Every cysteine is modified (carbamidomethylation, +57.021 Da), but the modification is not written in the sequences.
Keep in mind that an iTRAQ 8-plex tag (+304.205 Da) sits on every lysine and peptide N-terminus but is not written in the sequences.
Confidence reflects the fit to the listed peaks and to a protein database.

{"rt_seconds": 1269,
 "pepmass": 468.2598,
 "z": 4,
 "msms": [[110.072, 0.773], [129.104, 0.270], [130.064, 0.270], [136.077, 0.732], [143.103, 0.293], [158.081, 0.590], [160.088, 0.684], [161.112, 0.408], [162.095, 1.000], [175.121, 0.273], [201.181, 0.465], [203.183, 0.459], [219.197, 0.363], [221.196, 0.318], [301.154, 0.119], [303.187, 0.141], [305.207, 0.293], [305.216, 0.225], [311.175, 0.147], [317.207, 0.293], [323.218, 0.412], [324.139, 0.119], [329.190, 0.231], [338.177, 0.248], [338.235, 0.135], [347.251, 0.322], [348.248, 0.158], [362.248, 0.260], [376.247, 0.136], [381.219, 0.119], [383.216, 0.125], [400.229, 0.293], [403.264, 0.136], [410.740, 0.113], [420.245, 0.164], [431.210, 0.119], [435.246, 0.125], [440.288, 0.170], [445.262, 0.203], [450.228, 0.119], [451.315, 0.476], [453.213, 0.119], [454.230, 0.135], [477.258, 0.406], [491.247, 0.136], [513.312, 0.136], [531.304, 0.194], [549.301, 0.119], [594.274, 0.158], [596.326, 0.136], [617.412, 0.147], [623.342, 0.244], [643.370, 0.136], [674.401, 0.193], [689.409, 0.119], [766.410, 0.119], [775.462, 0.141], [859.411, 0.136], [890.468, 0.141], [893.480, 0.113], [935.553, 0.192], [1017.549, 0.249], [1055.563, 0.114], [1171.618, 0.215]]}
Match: RLDAEAGPGGELAGPR
Est. probability: 90%
Modifications: only the fixed ones
Formula: C72[13C]7H132N25[15N]O26
Error: +4.8 ppm
Backbone bonds with an ion: 7 of 15
From protein: Scaffolding anchor of CK1 domain-containing protein (FAM83H, A0ABI7VWF1)
Species: Felis catus
Observed mass: 1869.010 Da
Order not shown by the fragments: R1-E5, A6-G7, P8-G9, G10-E11, G14-P15
Explained peaks: 175.121 (y1), 329.190 (y3), 400.229 (y4), 445.262 (b5^2), 513.312 (y5), 549.301 (b8-NH3^2), 1017.549 (b7), 1171.618 (b9)

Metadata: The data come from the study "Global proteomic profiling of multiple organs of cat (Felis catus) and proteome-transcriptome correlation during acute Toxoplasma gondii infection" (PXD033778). The origin of the sample is Felis catus. The sample: time: 7 days post-infection. Cleavage enzyme: trypsin. Instrument of acquisition: TripleTOF 5600.